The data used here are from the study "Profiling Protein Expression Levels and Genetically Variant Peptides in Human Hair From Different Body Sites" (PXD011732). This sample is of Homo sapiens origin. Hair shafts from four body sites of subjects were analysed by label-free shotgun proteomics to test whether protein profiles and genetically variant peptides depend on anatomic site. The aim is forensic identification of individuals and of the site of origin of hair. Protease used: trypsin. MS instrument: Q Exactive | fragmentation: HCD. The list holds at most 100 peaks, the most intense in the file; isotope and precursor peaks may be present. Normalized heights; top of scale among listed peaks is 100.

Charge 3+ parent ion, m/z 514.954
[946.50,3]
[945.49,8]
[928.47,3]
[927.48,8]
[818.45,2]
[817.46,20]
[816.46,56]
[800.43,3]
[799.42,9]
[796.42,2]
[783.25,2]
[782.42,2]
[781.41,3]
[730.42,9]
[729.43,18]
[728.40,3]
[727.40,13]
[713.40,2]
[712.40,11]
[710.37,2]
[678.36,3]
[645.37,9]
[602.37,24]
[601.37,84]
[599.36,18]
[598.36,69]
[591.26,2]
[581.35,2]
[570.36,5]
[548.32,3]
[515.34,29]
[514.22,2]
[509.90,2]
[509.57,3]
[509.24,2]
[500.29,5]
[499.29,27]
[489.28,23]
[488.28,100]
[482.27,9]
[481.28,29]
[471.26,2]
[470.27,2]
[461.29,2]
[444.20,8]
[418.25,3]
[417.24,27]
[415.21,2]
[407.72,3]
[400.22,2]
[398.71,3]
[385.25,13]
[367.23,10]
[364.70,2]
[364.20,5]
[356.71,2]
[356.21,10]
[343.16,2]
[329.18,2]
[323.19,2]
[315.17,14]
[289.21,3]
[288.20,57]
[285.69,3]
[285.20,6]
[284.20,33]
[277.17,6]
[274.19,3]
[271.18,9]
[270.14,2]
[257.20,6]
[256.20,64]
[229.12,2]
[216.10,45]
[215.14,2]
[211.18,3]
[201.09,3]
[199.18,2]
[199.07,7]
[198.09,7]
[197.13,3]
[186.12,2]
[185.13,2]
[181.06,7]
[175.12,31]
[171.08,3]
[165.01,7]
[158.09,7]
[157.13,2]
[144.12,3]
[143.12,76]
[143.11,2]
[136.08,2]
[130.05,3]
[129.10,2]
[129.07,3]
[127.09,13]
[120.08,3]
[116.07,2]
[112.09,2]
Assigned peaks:
immonium R-NH3	112.09
a1	143.12
a1 M+1	144.12
internal LA-CO	157.13
y1-NH3	158.09
y1	175.12
internal LA	185.13
internal IT-H2O	197.13
internal TN-H2O	198.09
internal AE	201.09
internal IT	215.14
internal TN	216.10
internal VE	229.12
a2	256.20
a2 M+1	257.20
y2-NH3	271.18
b2	284.20
b2 M+1	285.20
y2	288.20
y2 M+1	289.21
internal TNV	315.17
internal ITN	329.18
internal NVE	343.16
y6-H2O^2+	356.21
b3-H2O	367.23
b3	385.25
y3-NH3	400.22
y3	417.24
y3 M+1	418.25
y4-H2O	470.27
y4-NH3	471.26
b4-H2O	481.28
y4	488.28
y4 M+1	489.28
b4	499.29
b4 M+1	500.29
a5	570.36
b5	598.36
b5 M+1	599.36
y5	601.37
y5 M+1	602.37
y12-NH3^2+	678.36
b6-NH3	710.37
y6-NH3	712.40
y6-NH3 M+1	713.40
b6	727.40
b6 M+1	728.40
y6	729.43
b7-H2O	796.42
y7	816.46
y7 M+1	817.46
y8-H2O	927.48
y8-NH3	928.47
Assignment: [Carbamidomethyl]-LITNVESQLAEIR (favoured)
Measured neutral mass: 1541.840 Da